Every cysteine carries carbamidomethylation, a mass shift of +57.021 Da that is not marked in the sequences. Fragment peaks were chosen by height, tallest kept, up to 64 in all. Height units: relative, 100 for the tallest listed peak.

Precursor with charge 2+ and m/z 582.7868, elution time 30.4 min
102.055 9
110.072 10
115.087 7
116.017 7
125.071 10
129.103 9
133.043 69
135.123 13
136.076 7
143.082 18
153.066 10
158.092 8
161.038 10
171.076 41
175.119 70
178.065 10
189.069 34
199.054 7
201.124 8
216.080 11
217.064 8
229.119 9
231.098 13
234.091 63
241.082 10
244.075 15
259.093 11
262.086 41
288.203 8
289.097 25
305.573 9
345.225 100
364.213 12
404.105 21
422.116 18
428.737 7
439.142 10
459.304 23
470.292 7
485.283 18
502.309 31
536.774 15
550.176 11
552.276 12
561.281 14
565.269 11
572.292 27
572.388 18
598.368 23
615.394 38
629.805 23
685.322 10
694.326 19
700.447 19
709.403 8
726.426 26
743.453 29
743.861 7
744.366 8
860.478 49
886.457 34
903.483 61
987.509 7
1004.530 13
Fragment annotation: y3 345.225, y1 175.119, a1 133.043, a2 234.091, y7 903.483, b2 262.086, y5 615.394, y7-NH3 886.457, y4 502.309, y6 743.453, y6-NH3 726.426, CQ internal 289.097, y5-NH3 598.368, b3-H2O 404.105, b3 422.116, y4-NH3 485.283, b2-H2O 244.075, y8 1004.530, b4 550.176, y2 288.203, y1-NH3 158.092, y8-NH3 987.509
Match: CTCQLR[+0.9840]GLR
Confidence: 90%
Modifications: citrullination on R6; Chemical formula: C45H81N17O15S2; Precursor mass error: +4.4 ppm; Matched intensity: 56%; Cleavages seen: 8 of 8; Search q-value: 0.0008; Measured neutral mass: 1163.559 Da; Order taken from the database: none

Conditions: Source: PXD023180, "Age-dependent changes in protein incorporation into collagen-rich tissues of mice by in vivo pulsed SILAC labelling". The analysed material came from Mus musculus. The sample: treatment: pulsed SILAC heavy lysine diet. The protein sample was treated with trypsin for digestion. Fragmented by HCD.